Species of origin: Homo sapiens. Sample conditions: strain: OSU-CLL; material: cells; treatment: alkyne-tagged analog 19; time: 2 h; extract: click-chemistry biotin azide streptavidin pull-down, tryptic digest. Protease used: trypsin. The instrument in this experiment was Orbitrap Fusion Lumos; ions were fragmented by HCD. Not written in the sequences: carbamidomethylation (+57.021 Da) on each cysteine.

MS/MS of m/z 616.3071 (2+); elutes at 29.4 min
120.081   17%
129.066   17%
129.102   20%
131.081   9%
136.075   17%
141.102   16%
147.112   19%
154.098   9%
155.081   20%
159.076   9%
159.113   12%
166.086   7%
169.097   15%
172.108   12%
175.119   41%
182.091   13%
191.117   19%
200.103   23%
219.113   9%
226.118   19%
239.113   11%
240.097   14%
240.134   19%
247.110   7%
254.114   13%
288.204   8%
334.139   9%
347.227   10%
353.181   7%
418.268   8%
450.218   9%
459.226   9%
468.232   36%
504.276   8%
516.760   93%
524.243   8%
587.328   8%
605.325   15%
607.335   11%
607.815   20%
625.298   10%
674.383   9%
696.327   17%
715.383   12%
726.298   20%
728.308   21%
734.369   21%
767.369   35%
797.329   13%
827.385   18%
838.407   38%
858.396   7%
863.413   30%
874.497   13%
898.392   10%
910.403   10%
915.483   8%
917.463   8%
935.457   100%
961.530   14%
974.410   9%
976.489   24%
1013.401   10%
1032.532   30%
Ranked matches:
  GAAPPAAATAYDR	almost certain, 99%
Modifications: none | Chemical formula: C53H82N16O18 | Calculated monoisotopic mass: 1230.5993 Da | Precursor mass error: +0.3 ppm | Explained intensity: 46% | Taxon: Homo sapiens | Measured neutral mass: 1230.600 Da | Order not shown by the fragments: G1-A2, A10-D12
Annotation: b2 = 129.066, imm. Y = 136.075, internal-AP-CO = 141.102, internal-AP = 169.097, a3 = 172.108, y1 = 175.119, b3-H2O = 182.091, b3 = 200.103, internal-AAP = 240.134, y9-H2O++ = 459.226, y9++ = 468.232, y10++ = 516.760, y4 = 524.243, y5 = 625.298, y6 = 696.327, y7 = 767.369, y8 = 838.407, y9 = 935.457